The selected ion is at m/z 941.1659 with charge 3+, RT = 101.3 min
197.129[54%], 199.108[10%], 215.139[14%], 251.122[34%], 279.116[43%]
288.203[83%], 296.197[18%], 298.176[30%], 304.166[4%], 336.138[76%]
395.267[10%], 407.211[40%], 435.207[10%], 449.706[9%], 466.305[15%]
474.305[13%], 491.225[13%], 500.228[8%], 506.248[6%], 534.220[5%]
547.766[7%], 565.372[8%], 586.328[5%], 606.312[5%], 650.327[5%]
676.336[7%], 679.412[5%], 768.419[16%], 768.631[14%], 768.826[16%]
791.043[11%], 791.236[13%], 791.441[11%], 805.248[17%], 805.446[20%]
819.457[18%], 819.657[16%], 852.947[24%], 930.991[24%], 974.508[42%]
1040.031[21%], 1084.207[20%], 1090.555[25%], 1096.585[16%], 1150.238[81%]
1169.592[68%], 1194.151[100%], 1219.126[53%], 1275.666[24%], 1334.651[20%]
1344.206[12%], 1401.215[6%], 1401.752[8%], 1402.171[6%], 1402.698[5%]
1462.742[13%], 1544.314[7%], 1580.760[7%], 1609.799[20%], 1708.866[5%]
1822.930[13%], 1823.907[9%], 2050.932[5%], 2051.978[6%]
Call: MFGVPVVVAVNVFKTDTDAELDLVSR
Probability correct: 0.90
Alternatives: none
Mods: none | Calculated monoisotopic mass: 2820.4732 Da | Precursor mass error: +1.0 ppm | Intensity explained: 34% | Backbone bonds with an ion: 9 of 25 | Protein: C-1-tetrahydrofolate synthase, cytoplasmic (Mthfd1, Q922D8) | Taxon: Mus musculus | Neutral mass: 2820.476 Da | Order taken from the database: M1-F2, P5-V10, T15-D22, L23-R26
Peaks accounted for: y4+ (474.305) | y12+ (1334.651) | y13+ (1462.742) | y14+ (1609.799) | y15+ (1708.866) | y16+ (1822.930) | y22++ (1194.151) | b2+ (279.116) | b3+ (336.138) | b4+ (435.207) | b11-NH3+ (1096.585) | a2+ (251.122) | a4+ (407.211) | internal VPV (296.197) | internal FGV (304.166) | internal VPVV (395.267) | internal PVVVA (466.305) | internal PVVVAV (565.372)

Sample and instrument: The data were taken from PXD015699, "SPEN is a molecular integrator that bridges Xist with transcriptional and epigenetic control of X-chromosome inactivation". The sample derives from Mus musculus. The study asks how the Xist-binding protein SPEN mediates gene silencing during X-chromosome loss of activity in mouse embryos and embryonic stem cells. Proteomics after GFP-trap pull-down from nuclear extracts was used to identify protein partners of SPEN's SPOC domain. Experimental condition: material: nuclear extract; extract: GFP-trap immunoprecipitate. Digested with trypsin. Peptides were fragmented with HCD and the spectra were recorded on Q Exactive HF-X.